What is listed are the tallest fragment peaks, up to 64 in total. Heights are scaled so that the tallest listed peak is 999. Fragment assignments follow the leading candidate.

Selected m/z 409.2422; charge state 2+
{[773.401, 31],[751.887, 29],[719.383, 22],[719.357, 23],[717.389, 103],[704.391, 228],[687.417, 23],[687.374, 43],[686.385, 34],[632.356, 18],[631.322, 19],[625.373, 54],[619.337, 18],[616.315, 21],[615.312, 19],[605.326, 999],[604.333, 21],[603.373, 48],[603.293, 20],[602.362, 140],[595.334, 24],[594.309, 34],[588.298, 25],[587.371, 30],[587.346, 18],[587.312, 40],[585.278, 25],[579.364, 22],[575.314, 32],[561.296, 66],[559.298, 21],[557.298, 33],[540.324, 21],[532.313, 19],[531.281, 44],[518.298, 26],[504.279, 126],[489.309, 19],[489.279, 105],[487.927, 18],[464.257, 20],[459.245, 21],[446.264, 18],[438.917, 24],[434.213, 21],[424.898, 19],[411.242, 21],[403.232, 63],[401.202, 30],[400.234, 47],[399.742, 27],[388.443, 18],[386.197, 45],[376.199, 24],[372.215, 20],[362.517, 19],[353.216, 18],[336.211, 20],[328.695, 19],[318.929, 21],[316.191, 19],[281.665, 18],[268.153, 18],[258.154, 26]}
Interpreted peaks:
386.197 → y3-NH3
400.234 → parent-H2O 2+
403.232 → y3
504.279 → y4
587.312 → y5-H2O
588.298 → y5-NH3
605.326 → y5
686.385 → y6-H2O
687.374 → y6-NH3
704.391 → y6
Match: LVTTLDR (very high, 99%)
Mods: none | Calculated monoisotopic mass: 816.4705 Da | Precursor mass error: -0.8 ppm | Matched intensity: 51% | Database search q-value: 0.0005 | Neutral mass: 816.470 Da | Residues whose order the peaks leave open: L5-R7

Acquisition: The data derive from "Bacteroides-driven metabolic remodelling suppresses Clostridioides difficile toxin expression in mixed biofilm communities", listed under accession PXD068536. The sample was sourced from Phocaeicola dorei CL02T00C15. Sample conditions: strain: CL02T00C15; medium: SAB+ broth. Enzymatic digestion was performed using trypsin. MS used: timsTOF Pro.